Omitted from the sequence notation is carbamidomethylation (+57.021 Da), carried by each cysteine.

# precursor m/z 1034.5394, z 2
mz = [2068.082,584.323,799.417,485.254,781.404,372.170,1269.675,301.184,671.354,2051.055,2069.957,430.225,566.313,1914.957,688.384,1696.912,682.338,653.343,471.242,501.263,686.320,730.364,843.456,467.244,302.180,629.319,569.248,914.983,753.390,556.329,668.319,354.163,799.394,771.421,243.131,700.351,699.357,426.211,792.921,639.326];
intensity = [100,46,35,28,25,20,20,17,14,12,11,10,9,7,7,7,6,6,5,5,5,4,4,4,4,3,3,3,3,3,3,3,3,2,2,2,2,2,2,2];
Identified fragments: b5 584.323; b7 799.417; b4 485.254; b7-H2O 781.404; b3 372.170; y12 1269.675; y3 301.184; b6 671.354; y4 430.225; b5-H2O 566.313; y16 1696.912; b6-H2O 653.343; y5 501.263; y7 730.364; y8 843.456; b4-H2O 467.244; y6 629.319; a5 556.329; b3-H2O 354.163; a7 771.421; b2 243.131; y13²⁺ 699.357
Top candidate: ELEIVSQPTIDITQAEPGK
Probability correct: 99%
Also possible: none
PTMs: none | Molecular formula: C90H150N22O33 | Precursor mass error: -4.5 ppm | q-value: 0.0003 | Observed mass: 2067.064 Da | Specificity: one end was not made by the enzyme | Residues the ladder does not order: E1-L2, P8-D11, P17-K19

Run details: Enzyme: trypsin.